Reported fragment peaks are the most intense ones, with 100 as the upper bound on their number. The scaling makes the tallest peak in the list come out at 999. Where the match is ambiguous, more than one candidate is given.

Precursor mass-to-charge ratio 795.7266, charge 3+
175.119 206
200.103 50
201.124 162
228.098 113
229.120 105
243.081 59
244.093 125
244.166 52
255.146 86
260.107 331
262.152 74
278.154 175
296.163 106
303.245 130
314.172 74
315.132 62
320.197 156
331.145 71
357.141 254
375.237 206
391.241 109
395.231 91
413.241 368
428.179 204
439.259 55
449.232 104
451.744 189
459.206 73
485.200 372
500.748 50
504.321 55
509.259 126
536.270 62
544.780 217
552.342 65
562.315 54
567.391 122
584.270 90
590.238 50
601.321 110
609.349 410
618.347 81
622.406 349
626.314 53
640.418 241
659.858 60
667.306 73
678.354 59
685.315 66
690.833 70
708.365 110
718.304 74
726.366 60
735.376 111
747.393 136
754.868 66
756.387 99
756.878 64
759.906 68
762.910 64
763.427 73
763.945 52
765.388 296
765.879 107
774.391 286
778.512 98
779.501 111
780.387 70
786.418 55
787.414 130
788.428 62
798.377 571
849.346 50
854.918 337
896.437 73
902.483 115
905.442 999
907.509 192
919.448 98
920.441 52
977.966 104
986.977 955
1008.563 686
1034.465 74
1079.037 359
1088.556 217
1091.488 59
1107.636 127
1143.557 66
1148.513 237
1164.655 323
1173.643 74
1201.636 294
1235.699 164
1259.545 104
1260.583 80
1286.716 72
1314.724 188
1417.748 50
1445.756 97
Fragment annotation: y1 (175.119), y3 (375.237), y7 (902.483), y7++ (451.744), y8++ (509.259), y10++ (626.314), y11++ (690.833), y13++ (798.377), y14++ (854.918), y15++ (905.442), y16++ (986.977), y17++ (1079.037), y18++ (1143.557), b2 (229.120), b3 (413.241), y8-NH3++ (500.748), y15-H2O++ (896.437), y16-H2O++ (977.966), b3-H2O (395.231), a2 (201.124)
ID: VEK(+56.03)YTISQEAYDQRQDTVR 90%
PTMs: propionylation on K3
Error: -1.2 ppm
Matched intensity: 33%
Cleavages seen: 12 of 18
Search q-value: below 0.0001
Organism: Homo sapiens
Order not shown by the fragments: S7-Q8, A10-Y11, Q13-D16, T17-V18

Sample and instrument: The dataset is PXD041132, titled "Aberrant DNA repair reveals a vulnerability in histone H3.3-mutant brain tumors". Organism of origin: Homo sapiens. The study asks how pediatric glioma histone H3.3 mutations (K27M, G34R, G34V) affect histone modifications alongside aberrant DNA repair. U2OS cells expressing SNAP-tagged wild-type or mutant H3.3 were extracted, and histone bands were profiled for post-translational modifications by label-free LC-MS/MS, with solvent blanks included. The sample: strain: U2OS; material: cells (histone gel bands from total extract). Protease used: trypsin. The mass spectrometer used was Q Exactive HF, with HCD as the fragmentation method.